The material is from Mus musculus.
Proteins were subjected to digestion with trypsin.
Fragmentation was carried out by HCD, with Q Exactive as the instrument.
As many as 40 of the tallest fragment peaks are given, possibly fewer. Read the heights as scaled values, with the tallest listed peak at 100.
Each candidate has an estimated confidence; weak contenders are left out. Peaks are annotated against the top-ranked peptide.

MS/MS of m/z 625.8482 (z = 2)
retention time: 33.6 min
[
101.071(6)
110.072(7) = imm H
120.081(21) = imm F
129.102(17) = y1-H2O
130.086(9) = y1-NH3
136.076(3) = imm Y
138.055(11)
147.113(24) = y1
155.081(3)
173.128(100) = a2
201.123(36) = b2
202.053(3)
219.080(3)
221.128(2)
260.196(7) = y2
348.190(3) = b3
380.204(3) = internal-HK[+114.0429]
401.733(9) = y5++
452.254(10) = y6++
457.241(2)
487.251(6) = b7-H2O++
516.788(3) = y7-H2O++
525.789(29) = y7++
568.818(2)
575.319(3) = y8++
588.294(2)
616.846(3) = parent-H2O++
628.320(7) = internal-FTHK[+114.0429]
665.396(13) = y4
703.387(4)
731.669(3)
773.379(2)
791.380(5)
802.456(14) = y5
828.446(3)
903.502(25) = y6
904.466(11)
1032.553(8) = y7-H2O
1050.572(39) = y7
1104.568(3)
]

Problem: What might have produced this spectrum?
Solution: {"TVFTHK[+114.0429]YLK": 0.99}

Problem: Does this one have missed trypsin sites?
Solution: None present.

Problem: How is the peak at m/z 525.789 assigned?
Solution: The peak at m/z 525.789 belongs to y7++, i.e. the last 7 residues (FTHKYLK), charge 2+.

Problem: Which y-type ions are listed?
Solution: y1, y2, y4, y5, y6, y7 and y8.

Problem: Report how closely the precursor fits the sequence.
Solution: Against the calculated m/z of 625.8482, the error is 0.0 ppm.